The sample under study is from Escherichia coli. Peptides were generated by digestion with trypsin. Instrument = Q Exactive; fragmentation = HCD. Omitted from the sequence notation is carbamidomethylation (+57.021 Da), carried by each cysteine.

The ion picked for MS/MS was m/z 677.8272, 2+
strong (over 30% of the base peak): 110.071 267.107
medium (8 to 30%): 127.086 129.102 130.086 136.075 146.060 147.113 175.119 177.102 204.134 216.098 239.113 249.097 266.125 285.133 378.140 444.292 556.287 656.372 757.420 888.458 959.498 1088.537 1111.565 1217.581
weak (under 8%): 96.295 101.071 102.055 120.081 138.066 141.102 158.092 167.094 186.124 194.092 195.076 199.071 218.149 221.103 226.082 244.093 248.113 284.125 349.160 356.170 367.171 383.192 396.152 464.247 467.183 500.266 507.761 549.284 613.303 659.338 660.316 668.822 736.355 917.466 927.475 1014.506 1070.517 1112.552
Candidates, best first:
- HEEAMTPDAVVR (confident, 99%)
Mods: none | Molecular formula: C56H91N17O20S | Matched intensity: 52% | Bonds covered: 8 of 11 | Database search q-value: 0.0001 | From protein: Glucarate dehydratase (gudD, P0AES3) | Order not fixed by the main ion series: P7-D8, A9-V11
What each peak is:
imm E	102.055
imm H	110.071
y1-NH3	158.092
y1	175.119
a2	239.113
b2-H2O	249.097
b2	267.107
int PDA	284.125
b3-H2O	378.140
int PDAV	383.192
b3	396.152
y4	444.292
b4	467.183
y6	656.372
p-H2O++	668.822
y7	757.420
y8	888.458
y9	959.498
y10	1088.537
y11	1217.581